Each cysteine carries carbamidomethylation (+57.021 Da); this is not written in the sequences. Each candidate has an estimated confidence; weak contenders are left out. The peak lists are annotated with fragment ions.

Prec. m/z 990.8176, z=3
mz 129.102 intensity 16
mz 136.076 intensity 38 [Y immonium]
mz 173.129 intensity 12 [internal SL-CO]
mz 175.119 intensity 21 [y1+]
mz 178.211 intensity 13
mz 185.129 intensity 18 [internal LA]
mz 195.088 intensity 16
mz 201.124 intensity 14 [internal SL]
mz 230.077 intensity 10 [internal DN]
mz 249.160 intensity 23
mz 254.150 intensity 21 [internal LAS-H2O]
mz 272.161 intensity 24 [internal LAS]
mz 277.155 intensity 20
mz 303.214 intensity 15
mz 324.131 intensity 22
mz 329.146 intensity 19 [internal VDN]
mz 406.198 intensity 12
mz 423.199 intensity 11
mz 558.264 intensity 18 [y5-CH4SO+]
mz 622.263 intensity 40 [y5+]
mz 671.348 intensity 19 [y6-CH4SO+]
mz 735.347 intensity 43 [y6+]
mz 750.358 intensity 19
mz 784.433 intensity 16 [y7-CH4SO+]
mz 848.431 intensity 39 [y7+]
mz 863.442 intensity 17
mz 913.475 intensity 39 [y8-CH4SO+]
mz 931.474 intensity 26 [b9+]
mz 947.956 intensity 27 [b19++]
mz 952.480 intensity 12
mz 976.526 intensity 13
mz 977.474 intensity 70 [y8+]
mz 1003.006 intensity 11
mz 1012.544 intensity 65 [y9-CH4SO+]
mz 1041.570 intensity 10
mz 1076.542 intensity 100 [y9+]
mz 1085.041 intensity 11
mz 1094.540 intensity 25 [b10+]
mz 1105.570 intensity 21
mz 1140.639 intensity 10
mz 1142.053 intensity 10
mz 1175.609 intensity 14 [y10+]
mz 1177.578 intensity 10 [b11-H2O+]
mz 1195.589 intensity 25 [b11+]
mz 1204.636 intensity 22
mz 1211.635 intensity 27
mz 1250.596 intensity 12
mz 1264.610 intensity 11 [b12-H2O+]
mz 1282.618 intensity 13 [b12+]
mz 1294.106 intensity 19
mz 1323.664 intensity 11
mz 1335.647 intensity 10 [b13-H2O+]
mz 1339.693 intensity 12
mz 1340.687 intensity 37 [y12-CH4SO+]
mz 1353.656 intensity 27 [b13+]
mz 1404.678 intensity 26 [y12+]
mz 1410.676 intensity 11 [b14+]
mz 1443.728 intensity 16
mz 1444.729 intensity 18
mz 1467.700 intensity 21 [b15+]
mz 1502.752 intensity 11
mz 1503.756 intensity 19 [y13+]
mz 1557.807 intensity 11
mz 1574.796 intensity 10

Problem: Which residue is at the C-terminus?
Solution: Arginine, written R.

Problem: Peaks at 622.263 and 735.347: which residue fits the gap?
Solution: Measured gap 113.084 versus residue mass 113.084: a match to leucine or isoleucine (L/I).

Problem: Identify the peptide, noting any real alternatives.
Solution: KLASLSSEDYTSAGGVDNVVEIINM[Oxidation]ADR [very strong]

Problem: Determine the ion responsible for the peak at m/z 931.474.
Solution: You are looking at b9+ at m/z 931.474, which corresponds to the first 9 residues (KLASLSSED), charge 1+.

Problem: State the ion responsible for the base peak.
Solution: m/z: 1076.542 | Ion: y9+ | Description: the last 9 residues (VEIINMADR), charge 1+

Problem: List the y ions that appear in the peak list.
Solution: y1, y5, y6, y7, y8, y9, y10, y12 and y13.